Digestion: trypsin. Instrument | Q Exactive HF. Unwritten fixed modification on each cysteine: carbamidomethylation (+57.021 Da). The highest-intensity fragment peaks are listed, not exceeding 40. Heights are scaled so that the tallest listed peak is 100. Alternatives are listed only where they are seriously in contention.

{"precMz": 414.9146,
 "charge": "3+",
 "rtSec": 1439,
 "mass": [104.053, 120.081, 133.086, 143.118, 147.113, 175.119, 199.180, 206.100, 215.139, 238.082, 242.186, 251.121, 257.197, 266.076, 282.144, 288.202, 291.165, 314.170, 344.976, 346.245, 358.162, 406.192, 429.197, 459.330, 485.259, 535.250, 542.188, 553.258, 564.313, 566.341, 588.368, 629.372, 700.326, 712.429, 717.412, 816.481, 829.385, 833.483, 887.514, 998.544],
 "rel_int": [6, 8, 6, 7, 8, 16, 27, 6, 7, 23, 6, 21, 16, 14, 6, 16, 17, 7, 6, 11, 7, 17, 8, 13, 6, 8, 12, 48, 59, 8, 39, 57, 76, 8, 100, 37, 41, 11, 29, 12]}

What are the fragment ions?
y1+ at 147.113, y3+ at 346.245, y4+ at 459.330, y5+ at 588.368, y6+ at 717.412, y7+ at 816.481, y8+ at 887.514, y9-H2O+ at 998.544, a2+ at 199.180, int. IEA at 314.170, int. VEE at 358.162, int. EAVE at 429.197

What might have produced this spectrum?
LIEAVEELKAK, probability 99%

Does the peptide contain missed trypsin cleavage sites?
The enzyme failed to cut after K9, giving a count of 1.

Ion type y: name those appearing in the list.
y1, y3, y4, y5, y6, y7 and y8.

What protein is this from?
alcohol dehydrogenase (adhE, Q1RS84), residues 870 to 880 (other genes whose proteins hold it: 1).